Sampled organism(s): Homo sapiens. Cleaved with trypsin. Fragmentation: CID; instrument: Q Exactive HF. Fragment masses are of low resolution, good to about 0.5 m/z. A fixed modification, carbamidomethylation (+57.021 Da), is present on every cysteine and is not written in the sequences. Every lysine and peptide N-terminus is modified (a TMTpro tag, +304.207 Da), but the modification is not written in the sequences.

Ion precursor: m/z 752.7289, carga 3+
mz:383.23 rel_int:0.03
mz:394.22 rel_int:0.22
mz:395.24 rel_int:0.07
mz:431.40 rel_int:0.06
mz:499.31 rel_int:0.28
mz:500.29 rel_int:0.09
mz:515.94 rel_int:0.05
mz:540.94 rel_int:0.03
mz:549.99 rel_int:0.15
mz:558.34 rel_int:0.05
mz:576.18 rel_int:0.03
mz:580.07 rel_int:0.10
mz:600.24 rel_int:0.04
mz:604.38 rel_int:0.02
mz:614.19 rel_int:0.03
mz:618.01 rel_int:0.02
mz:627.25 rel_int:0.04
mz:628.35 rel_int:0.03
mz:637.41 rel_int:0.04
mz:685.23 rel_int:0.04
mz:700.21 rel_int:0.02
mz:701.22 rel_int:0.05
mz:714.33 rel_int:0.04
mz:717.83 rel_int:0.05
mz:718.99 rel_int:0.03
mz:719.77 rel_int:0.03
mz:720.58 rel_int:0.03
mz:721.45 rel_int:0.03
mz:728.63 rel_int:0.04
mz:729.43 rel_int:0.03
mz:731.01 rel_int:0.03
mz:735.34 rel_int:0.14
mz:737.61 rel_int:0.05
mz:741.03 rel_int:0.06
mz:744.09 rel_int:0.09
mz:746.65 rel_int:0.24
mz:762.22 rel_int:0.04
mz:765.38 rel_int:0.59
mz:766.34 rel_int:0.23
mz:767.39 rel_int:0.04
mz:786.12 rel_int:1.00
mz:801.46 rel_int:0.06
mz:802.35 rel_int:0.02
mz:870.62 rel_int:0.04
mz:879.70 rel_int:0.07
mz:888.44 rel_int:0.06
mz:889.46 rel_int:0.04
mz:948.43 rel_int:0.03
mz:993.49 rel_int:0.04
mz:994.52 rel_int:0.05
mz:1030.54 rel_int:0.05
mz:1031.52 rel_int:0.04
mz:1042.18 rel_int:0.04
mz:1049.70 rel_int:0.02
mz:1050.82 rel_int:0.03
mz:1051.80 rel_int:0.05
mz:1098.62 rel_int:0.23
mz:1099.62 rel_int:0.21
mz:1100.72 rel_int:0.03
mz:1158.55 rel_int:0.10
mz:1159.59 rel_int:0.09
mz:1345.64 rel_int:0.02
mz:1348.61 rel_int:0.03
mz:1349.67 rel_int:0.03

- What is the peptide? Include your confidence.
  GM[+15.9949]QQPPAQPLSSSQPNLR, probability 99%

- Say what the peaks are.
  499.31 y4
500.29 y4 13C
549.99 y10++
580.07 b8++
637.41 b3
714.33 y6
746.65 y14++
765.38 b4
766.34 b4 13C
801.46 y7
802.35 y7 13C
888.44 y8
889.46 y8 13C
1030.54 b7
1031.52 b7 13C
1098.62 y10
1158.55 b8

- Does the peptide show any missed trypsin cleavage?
  Missed sites: 0.

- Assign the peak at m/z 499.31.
  The ion y4 gives the peak at m/z 499.31; it corresponds to the last 4 residues (PNLR), charge 1+.

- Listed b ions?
  b3, b4, b7 and b8.

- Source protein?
  Trinucleotide repeat-containing gene 6A protein (TNRC6A, Q8NDV7), residues 1346 to 1363.